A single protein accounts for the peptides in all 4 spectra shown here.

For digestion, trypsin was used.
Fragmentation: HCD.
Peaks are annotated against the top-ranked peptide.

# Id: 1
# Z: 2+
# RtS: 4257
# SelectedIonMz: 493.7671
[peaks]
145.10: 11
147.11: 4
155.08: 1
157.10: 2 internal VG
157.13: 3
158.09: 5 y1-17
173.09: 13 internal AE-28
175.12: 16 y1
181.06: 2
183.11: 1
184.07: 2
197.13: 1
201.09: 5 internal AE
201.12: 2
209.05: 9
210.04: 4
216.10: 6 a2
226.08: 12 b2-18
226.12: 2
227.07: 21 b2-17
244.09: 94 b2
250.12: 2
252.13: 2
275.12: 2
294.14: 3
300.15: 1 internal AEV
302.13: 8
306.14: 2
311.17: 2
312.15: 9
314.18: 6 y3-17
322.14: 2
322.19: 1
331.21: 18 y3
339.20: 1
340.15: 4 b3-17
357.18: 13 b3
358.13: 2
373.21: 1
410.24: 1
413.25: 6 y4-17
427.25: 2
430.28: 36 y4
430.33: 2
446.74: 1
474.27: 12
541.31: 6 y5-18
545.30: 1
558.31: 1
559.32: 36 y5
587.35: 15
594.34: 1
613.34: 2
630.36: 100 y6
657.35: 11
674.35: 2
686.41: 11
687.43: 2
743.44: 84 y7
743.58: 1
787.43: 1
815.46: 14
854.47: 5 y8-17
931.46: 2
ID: DQLAEVGVR
How sure: 99%

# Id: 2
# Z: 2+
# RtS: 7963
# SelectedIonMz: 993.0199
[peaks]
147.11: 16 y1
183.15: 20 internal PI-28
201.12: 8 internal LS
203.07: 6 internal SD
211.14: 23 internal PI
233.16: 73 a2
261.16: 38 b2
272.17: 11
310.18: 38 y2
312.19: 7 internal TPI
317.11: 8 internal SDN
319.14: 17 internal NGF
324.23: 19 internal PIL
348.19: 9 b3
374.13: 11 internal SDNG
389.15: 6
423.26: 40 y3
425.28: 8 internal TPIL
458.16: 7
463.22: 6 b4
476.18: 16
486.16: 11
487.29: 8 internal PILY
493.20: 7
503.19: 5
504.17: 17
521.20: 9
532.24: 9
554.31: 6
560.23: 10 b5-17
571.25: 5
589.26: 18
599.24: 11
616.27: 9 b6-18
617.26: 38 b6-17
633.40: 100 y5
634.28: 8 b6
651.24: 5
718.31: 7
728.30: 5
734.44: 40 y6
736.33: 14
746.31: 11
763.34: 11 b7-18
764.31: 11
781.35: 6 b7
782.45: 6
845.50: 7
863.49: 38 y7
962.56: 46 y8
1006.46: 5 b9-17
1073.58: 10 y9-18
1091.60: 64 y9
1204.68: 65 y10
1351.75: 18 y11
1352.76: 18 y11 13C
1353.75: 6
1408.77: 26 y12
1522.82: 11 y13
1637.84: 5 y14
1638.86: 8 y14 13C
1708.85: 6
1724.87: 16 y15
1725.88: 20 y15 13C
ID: FLSDNGFLEVETPILYK
How sure: 99%

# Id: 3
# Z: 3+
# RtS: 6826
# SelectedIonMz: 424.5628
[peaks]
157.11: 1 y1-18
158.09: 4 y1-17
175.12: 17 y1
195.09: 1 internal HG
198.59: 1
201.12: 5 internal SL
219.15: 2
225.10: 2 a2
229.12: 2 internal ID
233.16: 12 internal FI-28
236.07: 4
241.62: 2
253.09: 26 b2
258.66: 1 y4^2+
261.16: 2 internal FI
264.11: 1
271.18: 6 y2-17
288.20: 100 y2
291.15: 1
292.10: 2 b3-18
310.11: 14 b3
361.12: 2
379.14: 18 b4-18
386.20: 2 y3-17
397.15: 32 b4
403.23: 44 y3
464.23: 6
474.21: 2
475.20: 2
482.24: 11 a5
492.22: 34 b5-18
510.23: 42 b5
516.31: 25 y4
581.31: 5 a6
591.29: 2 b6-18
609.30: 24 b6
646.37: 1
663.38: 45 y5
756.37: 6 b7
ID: DHGSLVFIDLR
How sure: 99%

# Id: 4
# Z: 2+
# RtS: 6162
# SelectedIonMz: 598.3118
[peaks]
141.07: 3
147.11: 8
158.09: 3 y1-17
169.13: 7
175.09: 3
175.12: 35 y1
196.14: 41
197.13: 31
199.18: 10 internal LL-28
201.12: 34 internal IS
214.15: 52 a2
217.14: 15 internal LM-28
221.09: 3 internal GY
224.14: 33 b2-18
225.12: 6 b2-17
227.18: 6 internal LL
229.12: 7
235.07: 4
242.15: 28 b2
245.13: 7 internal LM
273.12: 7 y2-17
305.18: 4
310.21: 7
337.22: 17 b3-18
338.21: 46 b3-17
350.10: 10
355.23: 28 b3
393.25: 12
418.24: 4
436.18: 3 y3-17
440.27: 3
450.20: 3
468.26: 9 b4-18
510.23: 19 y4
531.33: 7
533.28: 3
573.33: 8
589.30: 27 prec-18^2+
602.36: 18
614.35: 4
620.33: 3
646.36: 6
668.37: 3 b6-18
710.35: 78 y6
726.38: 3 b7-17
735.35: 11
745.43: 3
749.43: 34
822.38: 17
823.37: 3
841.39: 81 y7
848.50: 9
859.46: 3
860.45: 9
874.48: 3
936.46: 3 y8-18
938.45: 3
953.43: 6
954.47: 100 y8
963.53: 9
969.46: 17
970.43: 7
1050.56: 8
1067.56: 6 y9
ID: QLLMISGYDR
How sure: 99%

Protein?
Aspartate--tRNA(Asp/Asn) ligase (aspS, Q6MI59, Bdellovibrio bacteriovorus).

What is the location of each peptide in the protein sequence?
DHGSLVFIDLR (74-84), FLSDNGFLEVETPILYK (196-212), QLLMISGYDR (244-253), DQLAEVGVR (619-627).

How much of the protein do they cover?
Covered: 47 of 642 residues = 7%.